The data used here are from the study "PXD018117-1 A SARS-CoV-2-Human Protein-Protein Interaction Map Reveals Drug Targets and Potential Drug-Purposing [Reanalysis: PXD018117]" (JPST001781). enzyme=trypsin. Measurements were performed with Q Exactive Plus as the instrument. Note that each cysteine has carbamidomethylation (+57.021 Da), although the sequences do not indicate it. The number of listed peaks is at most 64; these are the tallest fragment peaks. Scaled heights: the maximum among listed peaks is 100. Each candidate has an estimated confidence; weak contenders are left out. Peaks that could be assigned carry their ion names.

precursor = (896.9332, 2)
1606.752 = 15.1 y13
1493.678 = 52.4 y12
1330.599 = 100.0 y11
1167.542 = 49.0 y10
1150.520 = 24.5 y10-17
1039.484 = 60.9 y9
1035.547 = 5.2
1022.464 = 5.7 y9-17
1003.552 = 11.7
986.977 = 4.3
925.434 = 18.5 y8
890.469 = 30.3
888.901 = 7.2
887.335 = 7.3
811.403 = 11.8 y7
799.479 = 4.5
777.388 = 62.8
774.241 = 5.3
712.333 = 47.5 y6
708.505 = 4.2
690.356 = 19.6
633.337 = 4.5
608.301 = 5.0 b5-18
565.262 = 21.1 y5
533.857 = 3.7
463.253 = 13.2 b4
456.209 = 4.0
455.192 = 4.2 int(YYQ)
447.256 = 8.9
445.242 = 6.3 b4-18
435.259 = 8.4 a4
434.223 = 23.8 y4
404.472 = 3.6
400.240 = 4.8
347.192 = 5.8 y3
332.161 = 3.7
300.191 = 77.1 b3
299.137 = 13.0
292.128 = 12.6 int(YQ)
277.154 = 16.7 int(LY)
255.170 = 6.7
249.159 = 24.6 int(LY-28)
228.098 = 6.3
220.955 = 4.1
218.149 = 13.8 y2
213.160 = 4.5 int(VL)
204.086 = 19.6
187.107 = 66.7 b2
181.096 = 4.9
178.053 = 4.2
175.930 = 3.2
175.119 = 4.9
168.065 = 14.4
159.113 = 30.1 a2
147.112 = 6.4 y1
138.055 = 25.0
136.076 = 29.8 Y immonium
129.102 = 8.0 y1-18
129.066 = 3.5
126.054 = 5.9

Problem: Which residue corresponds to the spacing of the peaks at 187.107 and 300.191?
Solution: Difference 113.084, in line with leucine or isoleucine (L/I) (residue mass 113.084).

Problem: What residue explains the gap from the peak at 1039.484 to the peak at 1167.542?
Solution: Spacing 128.058 -> glutamine (Q), residue mass 128.059.

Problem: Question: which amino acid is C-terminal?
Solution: It is lysine (K).

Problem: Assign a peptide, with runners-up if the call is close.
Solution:
1. SVLYYQNNVFMSEAK, probability 0.99

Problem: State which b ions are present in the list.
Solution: b2, b3 and b4.